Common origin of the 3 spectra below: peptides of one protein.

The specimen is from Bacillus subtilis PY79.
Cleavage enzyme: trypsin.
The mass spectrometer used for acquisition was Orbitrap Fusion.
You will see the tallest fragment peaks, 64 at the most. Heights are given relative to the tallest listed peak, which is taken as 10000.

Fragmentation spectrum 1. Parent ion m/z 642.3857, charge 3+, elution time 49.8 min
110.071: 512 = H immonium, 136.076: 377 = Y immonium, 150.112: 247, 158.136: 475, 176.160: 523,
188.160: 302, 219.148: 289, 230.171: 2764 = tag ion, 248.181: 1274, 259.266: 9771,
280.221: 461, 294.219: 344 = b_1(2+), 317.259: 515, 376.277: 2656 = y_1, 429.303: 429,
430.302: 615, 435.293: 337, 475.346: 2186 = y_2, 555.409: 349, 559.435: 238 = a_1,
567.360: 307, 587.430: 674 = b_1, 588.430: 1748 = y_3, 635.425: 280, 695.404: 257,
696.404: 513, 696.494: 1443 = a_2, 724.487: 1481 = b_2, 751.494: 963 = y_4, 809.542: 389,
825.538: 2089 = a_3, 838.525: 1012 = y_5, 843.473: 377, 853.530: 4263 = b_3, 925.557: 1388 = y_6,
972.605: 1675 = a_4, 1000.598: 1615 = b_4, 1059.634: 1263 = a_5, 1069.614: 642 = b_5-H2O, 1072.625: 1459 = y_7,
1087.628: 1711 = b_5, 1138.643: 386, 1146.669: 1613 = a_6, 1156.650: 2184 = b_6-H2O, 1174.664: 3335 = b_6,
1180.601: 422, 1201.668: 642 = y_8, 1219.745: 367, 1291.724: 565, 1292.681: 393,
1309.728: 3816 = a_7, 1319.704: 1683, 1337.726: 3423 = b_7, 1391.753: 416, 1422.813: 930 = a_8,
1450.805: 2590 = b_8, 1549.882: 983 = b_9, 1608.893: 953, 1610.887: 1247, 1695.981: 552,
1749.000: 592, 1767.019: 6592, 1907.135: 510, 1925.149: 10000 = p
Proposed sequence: (tmt)-K(tmt)HEFSSYLVK(tmt)
Reliability: 0.99

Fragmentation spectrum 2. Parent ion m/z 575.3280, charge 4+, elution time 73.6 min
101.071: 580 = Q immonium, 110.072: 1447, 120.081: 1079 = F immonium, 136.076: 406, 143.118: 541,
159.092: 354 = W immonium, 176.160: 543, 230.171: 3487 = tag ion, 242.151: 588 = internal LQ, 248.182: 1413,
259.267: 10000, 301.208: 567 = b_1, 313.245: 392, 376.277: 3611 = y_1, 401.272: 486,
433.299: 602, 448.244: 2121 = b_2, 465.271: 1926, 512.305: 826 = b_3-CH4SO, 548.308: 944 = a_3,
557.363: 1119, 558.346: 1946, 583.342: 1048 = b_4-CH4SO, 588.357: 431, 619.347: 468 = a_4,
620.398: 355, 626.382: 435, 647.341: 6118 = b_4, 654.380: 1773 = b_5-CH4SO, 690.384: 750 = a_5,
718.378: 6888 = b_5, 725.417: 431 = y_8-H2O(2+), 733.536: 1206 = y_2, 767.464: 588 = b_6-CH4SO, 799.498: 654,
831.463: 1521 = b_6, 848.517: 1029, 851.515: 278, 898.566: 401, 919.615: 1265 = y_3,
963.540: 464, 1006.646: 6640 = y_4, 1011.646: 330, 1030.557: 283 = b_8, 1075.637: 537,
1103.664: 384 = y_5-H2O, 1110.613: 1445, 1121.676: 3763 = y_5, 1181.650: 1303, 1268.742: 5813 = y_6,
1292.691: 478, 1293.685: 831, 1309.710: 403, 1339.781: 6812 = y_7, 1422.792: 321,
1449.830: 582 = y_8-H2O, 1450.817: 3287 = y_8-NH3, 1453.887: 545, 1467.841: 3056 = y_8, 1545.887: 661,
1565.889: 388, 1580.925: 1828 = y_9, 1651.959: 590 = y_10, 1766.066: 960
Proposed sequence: (tmt)-AM(ox)QAALQAFDSWK(tmt)K(tmt)
Reliability: 0.99

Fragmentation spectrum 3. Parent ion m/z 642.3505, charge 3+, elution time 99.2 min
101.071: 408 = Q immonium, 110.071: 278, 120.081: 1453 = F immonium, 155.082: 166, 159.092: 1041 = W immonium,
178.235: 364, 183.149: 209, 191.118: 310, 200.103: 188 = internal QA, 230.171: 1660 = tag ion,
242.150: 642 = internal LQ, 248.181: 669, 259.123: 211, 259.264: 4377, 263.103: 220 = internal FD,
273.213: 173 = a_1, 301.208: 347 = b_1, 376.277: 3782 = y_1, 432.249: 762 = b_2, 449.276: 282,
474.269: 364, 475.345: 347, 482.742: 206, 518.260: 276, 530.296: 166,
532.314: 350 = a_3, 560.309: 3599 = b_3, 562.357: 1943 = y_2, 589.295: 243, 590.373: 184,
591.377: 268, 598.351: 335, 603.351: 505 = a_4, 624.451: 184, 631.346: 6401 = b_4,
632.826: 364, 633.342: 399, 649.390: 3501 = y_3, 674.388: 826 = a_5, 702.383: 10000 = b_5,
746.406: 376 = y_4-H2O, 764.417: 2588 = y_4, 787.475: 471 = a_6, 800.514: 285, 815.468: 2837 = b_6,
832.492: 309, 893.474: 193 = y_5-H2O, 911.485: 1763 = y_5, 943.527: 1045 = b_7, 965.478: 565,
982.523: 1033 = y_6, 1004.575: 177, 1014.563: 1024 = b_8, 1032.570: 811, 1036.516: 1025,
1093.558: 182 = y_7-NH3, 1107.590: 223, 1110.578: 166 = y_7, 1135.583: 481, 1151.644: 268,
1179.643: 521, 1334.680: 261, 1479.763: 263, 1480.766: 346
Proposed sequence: (tmt)-AMQAALQAFDSWK(tmt)
Reliability: 0.99

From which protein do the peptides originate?
1-pyrroline-5-carboxylate dehydrogenase (rocA, P39634).

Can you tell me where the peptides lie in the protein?
AMQAALQAFDSWK (78-90), AMQAALQAFDSWKK (78-91), KHEFSSYLVK (112-121).

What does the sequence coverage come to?
24 of its 515 residues (5%).